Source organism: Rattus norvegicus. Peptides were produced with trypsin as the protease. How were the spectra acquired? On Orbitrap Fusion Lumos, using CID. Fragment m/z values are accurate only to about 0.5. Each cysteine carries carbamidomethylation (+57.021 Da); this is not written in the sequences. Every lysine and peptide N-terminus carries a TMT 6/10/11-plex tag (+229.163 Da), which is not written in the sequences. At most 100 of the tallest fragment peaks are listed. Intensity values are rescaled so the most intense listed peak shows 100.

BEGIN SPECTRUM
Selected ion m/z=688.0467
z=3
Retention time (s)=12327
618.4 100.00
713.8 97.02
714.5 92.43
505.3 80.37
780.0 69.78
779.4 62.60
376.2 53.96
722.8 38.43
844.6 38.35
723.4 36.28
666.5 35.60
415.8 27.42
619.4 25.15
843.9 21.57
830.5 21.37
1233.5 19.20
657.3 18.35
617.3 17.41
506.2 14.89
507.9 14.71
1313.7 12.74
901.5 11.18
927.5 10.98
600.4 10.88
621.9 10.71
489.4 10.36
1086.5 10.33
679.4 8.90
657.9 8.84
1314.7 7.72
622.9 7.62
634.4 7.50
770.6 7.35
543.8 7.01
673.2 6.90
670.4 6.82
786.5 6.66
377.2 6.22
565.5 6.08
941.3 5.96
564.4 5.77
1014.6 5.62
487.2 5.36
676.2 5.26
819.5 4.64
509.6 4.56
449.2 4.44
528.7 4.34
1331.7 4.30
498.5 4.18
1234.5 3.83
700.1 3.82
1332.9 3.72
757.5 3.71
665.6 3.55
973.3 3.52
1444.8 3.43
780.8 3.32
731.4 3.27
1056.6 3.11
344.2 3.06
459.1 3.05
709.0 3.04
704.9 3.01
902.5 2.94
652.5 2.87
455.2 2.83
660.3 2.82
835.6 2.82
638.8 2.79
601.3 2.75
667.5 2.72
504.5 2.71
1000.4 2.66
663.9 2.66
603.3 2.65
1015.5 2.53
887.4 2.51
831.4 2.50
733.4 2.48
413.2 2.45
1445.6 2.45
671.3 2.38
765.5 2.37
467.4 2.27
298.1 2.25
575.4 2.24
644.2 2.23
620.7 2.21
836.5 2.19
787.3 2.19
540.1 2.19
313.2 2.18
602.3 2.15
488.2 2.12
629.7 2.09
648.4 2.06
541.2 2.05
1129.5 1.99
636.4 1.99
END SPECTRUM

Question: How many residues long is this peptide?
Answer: 14 residues long.

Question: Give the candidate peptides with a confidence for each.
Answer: LNSELDLDDSILEK (99%)

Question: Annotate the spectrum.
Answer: 376.2 -> y1, 377.2 -> y1 isotope, 505.3 -> y2, 506.2 -> y2 isotope, 507.9 -> b7++, 600.4 -> y3-H2O, 618.4 -> y3, 619.4 -> y3 isotope, 638.8 -> y9++, 657.3 -> b10-H2O++, 666.5 -> b10++, 713.8 -> b11-H2O++, 722.8 -> b11++, 731.4 -> y4, 779.4 -> b12++, 786.5 -> b5, 787.3 -> b5 isotope, 843.9 -> b13++, 901.5 -> b6, 902.5 -> b6 isotope, 1014.6 -> b7, 1015.5 -> b7 isotope, 1129.5 -> b8, 1313.7 -> b10-H2O, 1331.7 -> b10, 1332.9 -> b10 isotope, 1444.8 -> b11